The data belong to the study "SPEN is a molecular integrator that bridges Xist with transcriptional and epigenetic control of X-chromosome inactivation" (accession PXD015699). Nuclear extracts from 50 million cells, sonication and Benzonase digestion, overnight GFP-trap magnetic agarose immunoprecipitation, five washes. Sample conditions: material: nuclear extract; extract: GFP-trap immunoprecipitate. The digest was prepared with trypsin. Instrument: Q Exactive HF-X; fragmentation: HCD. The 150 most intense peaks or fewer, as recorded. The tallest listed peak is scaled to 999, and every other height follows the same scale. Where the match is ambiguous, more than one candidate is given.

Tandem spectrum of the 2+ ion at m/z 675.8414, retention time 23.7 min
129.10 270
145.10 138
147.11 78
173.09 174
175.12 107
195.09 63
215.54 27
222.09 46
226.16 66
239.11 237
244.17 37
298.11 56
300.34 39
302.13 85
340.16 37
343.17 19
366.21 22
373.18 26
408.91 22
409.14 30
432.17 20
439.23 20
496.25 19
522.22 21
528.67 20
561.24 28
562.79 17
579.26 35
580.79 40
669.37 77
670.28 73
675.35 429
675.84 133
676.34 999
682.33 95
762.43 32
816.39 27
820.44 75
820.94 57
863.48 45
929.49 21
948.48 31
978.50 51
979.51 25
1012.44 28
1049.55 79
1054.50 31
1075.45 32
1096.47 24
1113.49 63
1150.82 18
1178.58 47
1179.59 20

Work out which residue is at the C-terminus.
Lysine, symbol K.

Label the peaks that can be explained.
- y1, 147.11
- y7, 762.43
- y8, 863.48
- y10, 1049.55
- y11, 1178.58
- b2, 173.09
- b3, 302.13
- y1-H2O, 129.10
- y11-H2O 2+, 580.79
- a2, 145.10
- precursor 2+, 675.84
- y11 isotope, 1179.59

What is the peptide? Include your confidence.
TAEADTSSELAKK (prob. 0.99)

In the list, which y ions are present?
y1, y7, y8, y10 and y11.

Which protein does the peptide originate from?
Histone-lysine N-methyltransferase SETD2 (Setd2, E9Q5F9), residues 2430 to 2442.

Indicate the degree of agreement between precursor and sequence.
Using the theoretical m/z of 675.8410, one obtains an error of +0.6 ppm.

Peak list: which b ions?
b2 and b3.